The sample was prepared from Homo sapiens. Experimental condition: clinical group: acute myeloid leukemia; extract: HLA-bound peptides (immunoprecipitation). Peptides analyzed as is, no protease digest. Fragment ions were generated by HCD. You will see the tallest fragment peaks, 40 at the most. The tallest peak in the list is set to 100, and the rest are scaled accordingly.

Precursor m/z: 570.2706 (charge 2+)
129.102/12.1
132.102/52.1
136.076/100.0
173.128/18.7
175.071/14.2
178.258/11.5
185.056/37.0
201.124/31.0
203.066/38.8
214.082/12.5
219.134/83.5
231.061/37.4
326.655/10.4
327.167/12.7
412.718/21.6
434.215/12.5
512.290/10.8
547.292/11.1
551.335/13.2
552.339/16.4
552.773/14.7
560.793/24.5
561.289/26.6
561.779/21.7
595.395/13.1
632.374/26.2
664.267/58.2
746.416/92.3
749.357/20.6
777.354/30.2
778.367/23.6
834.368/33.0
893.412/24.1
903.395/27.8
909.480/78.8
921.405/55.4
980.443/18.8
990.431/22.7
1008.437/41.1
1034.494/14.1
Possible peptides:
- DDYNRIGSSL, probability 0.99
PTMs: none | Elemental formula: C47H74N14O19 | Theoretical neutral mass: 1138.5255 Da | Precursor mass error: +1.0 ppm
Peak labels:
129.102/12.1 = ?
132.102/52.1 = y1
136.076/100.0 = imm Y
173.128/18.7 = ?
175.071/14.2 = internal SS
178.258/11.5 = ?
185.056/37.0 = ?
201.124/31.0 = y2-18
203.066/38.8 = a2
214.082/12.5 = ?
219.134/83.5 = y2
231.061/37.4 = b2
326.655/10.4 = ?
327.167/12.7 = ?
412.718/21.6 = ?
434.215/12.5 = internal YNR
512.290/10.8 = ?
547.292/11.1 = ?
551.335/13.2 = ?
552.339/16.4 = ?
552.773/14.7 = ?
560.793/24.5 = ?
561.289/26.6 = ?
561.779/21.7 = ?
595.395/13.1 = ?
632.374/26.2 = y6
664.267/58.2 = b5
746.416/92.3 = y7
749.357/20.6 = a6
777.354/30.2 = b6
778.367/23.6 = ?
834.368/33.0 = b7
893.412/24.1 = a8
903.395/27.8 = b8-18
909.480/78.8 = y8
921.405/55.4 = b8
980.443/18.8 = a9
990.431/22.7 = b9-18
1008.437/41.1 = b9
1034.494/14.1 = ?